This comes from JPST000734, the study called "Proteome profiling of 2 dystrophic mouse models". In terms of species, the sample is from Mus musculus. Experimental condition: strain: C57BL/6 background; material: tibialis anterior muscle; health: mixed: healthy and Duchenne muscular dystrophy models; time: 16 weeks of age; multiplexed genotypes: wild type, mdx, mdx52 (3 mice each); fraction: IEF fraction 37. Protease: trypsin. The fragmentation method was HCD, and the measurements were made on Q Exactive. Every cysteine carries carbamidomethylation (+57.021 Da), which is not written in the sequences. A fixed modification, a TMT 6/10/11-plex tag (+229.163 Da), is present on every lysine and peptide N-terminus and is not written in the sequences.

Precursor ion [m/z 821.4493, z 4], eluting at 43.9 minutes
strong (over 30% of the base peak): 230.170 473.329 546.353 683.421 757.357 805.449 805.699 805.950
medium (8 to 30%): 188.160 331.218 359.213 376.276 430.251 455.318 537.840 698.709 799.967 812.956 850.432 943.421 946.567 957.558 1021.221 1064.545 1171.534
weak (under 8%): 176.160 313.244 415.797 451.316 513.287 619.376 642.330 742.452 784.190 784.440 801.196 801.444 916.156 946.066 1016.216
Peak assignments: 376.276 (y1); 473.329 (y2); 415.797 (y3 2+); 451.316 (y4 2+); 546.353 (y5 2+); 683.421 (y12 3+); 359.213 (b1); 430.251 (b2); 455.318 (y2-H2O); 537.840 (y5-NH3 2+); 513.287 (b3-CH4SO); 642.330 (b4-CH4SO); 757.357 (b5-CH4SO); 943.421 (b7-CH4SO); 1171.534 (b9-CH4SO); 331.218 (a1); 805.449 (prec-CH4SO 4+); 619.376 (int. W[Trp->Kynurenin]AK); 230.170 (cleaved tag); 805.699 (prec-CH4SO 4+ M+1); 805.950 (prec-CH4SO 4+ M+2)
Match: EAM[Oxidation]EDGEIDGNKVTLDW[Trp->Kynurenin]AKPK, low, 40%
Measured neutral mass: 3281.768 Da